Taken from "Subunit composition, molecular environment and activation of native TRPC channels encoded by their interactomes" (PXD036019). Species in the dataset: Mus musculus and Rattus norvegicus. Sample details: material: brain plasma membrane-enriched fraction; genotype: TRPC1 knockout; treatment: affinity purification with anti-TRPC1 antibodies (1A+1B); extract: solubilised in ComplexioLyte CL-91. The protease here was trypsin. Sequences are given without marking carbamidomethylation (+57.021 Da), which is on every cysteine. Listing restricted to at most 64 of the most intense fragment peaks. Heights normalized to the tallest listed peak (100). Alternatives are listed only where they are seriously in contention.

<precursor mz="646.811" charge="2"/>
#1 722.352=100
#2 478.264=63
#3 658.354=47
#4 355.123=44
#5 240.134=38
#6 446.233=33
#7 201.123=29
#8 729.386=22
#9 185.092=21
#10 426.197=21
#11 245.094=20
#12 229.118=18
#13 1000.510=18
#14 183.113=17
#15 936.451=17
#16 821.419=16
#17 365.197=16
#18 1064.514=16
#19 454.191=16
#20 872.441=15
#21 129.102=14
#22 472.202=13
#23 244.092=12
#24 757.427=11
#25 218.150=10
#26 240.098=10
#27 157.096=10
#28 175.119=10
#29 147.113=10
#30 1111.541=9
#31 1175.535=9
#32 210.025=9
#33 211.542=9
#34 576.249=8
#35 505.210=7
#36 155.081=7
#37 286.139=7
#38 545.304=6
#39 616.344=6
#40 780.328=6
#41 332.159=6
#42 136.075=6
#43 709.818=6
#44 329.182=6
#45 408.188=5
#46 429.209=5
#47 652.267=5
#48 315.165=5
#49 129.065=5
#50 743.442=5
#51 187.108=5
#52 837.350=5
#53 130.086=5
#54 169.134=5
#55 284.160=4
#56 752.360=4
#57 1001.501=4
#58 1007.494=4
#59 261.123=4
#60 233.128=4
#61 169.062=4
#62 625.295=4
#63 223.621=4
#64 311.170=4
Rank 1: (fo)-VTGADVPM(ox)PYAK 55% or VT(fo)GADVPM(ox)PYAK 35%
The peaks do not settle the modification site.
Observed mass: 1291.607 Da
Interpreted peaks (top candidate): 722.352 y6 | 478.264 y4 | 658.354 y6-CH4SO | 201.123 a2 | 229.118 b2 | 1000.510 y10-CH4SO | 936.451 y8 | 821.419 y7 | 1064.514 y10 | 454.191 b5-H2O | 872.441 y8-CH4SO | 129.102 y1-H2O | 472.202 b5 | 244.092 internal GAD | 757.427 y7-CH4SO | 218.150 y2 | 147.113 y1 | 576.249 internal PM(ox)PYA | 505.210 internal PM(ox)PY | 286.139 b3 | 332.159 internal PYA | 136.075 immonium Y | 130.086 y1-NH3 | 1001.501 y10-CH4SO isotope | 1007.494 y9 | 625.295 y5